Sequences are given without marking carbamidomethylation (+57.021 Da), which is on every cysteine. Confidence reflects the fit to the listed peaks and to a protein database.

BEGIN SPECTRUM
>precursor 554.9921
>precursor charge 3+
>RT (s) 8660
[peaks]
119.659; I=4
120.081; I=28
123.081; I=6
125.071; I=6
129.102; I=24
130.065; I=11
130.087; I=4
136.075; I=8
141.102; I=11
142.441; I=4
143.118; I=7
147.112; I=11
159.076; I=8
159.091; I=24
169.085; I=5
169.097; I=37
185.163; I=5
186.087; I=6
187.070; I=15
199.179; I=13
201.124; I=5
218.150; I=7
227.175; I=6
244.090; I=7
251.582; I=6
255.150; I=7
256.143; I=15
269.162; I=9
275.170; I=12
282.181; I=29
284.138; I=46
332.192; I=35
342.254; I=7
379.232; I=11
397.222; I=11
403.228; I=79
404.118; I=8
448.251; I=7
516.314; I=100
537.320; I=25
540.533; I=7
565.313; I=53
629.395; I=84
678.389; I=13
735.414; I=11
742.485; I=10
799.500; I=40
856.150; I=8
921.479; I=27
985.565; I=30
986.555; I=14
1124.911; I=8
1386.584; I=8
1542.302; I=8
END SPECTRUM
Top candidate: PALPWLGEGLLLAGGAK - confident
PTMs: none | Formula: C79H127N19O20 | Precursor mass error: +2.4 ppm | Matched intensity: 82% | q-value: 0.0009
Annotated peaks: 129.102 -> y1-18, 130.087 -> y1-17, 141.102 -> a2, 147.112 -> y1, 159.076 -> int(GE-28), 159.091 -> Imm-W, 169.097 -> b2, 186.087 -> int(AGG), 187.070 -> int(GE), 199.179 -> int(LL-28), 201.124 -> y2-17, 218.150 -> y2, 227.175 -> int(LL), 244.090 -> int(GEG), 256.143 -> int(PW-28), 275.170 -> y3, 282.181 -> b3, 284.138 -> int(PW), 332.192 -> y4, 379.232 -> b4, 397.222 -> int(LPW), 403.228 -> y5, 516.314 -> y6, 537.320 -> a5, 565.313 -> b5, 629.395 -> y7, 678.389 -> b6, 735.414 -> b7, 742.485 -> y8, 799.500 -> y9, 921.479 -> b9, 985.565 -> y11

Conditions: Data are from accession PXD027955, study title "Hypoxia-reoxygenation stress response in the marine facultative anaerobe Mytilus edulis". Sample origin: Mytilus edulis. Conditions of this sample: material: digestive gland mitochondria; extract: phosphoprotein enrichment; treatment: hypoxia-reoxygenation (10 min anoxia, 15 min reoxygenation). Peptides were generated by digestion with trypsin. Which instrument? Q Exactive.